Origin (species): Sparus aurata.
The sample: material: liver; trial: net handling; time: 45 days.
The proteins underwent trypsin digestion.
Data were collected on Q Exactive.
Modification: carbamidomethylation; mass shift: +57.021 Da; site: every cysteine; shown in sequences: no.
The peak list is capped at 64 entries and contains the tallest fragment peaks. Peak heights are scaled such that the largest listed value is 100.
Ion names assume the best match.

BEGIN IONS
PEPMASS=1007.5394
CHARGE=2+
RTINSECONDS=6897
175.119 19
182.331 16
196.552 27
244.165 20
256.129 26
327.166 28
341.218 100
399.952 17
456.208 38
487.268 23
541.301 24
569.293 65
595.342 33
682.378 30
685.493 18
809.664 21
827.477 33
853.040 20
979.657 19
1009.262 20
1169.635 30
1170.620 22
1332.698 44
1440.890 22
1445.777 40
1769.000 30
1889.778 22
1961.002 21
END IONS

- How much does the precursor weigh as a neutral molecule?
  The neutral mass is 2013.064 Da, from (m/z − 1.00728) × 2.

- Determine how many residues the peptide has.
  Residues: 18.

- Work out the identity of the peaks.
  244.165: y2
341.218: y3
827.477: y7
1169.635: y10
1332.698: y11
1445.777: y12
256.129: b3
327.166: b4
456.208: b5
569.293: b6
682.378: b7
541.301: a6
487.268: int. PNFK
595.342: int. PAAELL

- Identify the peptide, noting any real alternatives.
  1. SPAAELLYDINPNFKPPK	confident